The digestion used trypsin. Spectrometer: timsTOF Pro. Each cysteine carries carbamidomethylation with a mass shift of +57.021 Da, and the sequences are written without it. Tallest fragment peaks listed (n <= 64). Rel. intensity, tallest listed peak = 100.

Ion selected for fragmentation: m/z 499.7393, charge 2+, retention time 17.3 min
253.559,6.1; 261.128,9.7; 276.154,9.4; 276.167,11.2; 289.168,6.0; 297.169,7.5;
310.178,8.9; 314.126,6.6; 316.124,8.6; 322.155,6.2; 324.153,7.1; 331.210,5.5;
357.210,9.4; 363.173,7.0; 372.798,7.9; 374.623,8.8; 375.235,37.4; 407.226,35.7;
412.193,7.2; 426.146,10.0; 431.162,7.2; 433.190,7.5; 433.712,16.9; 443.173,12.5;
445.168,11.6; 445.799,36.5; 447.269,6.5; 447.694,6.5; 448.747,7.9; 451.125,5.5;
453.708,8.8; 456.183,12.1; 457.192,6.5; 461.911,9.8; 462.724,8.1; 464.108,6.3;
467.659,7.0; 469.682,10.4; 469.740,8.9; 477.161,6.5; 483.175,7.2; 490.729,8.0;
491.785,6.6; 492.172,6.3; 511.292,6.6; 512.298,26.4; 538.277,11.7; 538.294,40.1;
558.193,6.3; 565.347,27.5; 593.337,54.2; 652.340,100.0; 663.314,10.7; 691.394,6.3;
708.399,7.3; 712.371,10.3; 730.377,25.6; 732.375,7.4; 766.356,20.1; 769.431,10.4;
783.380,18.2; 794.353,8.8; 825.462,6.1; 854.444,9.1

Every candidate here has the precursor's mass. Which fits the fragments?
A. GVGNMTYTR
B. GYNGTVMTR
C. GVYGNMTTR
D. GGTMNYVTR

GGTMNYVTR, candidate D.

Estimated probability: 99%
Fragment assignments:
652.340	y5
538.294	y4
375.235	y3
766.356	y6-NH3
783.380	y6
433.712	y7-H2O²⁺
443.173	b5-H2O
276.167	y2
490.729	precursor-H2O²⁺